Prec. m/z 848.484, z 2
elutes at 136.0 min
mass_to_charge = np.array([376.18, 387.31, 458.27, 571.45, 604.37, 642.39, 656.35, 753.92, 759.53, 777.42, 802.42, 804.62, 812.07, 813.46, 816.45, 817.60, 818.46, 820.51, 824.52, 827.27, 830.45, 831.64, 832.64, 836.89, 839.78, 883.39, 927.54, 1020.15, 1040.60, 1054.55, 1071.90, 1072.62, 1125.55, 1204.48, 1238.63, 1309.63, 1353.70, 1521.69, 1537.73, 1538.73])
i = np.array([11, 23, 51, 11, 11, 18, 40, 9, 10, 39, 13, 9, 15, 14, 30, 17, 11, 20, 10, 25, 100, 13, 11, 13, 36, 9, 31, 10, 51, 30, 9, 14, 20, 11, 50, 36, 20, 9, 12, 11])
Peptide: [TMT6plex]-LDLAGNNIPGDVLR, 99%
Theoretical neutral mass: 1694.9518 Da; Share of listed intensity explained: 52%; Bond coverage: 9 of 13; Species: Homo sapiens; Observed mass: 1694.953 Da; Order taken from the database: G5-N6, P9-D11, V12-L13
Fragment matches: y3 = 387.31, y6 = 656.35, y8 = 883.39, y10 = 1054.55, y11 = 1125.55, y12 = 1238.63, y13 = 1353.70, b2 = 458.27, b3 = 571.45, b4 = 642.39, b6 = 813.46, b7 = 927.54, b8 = 1040.60, b11 = 1309.63, b13 = 1521.69, y7-H2O++ = 376.18, prec-H2O++ = 839.78

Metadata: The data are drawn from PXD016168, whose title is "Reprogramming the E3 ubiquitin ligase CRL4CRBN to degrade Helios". The sample material stems from Homo sapiens. Conditions of this sample: run type: fraction series; strain: Jurkat; material: cells; health: T-cell acute lymphoblastic leukemia cell line; time: 4 hours; tmt channels: vehicle (DMSO) x3, ALV1 1 µM, ALV2 1 µM; fraction: 3. Digestion was done with trypsin. Instrument: Orbitrap Fusion Lumos; fragmentation: CID. The fragment scans are low resolution (about ±0.5 m/z).